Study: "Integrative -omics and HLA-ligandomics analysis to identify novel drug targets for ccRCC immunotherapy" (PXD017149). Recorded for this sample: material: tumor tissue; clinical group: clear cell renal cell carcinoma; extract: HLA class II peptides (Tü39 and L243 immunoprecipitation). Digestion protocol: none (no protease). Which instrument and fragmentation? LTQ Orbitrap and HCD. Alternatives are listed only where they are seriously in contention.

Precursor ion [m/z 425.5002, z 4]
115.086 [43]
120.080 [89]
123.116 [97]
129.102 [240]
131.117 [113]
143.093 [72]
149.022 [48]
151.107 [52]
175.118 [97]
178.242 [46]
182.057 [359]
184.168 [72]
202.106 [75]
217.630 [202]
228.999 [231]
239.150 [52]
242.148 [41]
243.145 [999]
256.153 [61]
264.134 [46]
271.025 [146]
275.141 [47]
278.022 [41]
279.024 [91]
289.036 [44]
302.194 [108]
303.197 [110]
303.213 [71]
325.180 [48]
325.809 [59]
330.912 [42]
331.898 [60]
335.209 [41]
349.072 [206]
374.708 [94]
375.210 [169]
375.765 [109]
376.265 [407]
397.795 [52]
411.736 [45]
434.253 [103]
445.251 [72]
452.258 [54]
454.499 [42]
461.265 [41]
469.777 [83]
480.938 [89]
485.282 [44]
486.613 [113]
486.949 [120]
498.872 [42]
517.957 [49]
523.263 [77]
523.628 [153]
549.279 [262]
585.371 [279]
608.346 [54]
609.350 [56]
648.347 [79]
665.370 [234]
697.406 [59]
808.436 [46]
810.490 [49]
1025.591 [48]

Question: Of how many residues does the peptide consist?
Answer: Peptide length = 14 residues.

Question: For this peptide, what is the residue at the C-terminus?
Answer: Arginine [R].

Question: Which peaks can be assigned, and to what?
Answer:
| m/z | ion |
|---|---|
| 175.118 | y1+ |
| 217.630 | y3++ |
| 242.148 | b2+ |
| 275.141 | y4++ |
| 303.213 | y2+ |
| 434.253 | y3+ |
| 445.251 | y7++ |
| 461.265 | b8-NH3++ |
| 469.777 | b8++ |
| 486.613 | y12+++ |
| 486.949 | y12+++ isotope |
| 549.279 | y4+ |
| 608.346 | y10++ |
| 648.347 | y5+ |
| 665.370 | y11++ |
| 810.490 | b7+ |

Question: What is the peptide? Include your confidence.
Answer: LQKNVRAQLVDMKR
Est. probability: 99%

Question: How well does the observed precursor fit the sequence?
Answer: The m/z calculates to 425.5003, so the error is -0.4 ppm.

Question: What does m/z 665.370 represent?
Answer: The peak at m/z 665.370 is y11++: the last 11 residues (NVRAQLVDMKR), charge 2+.

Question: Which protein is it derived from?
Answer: Fibrinogen alpha chain (FGA, P02671), residues 155 to 168.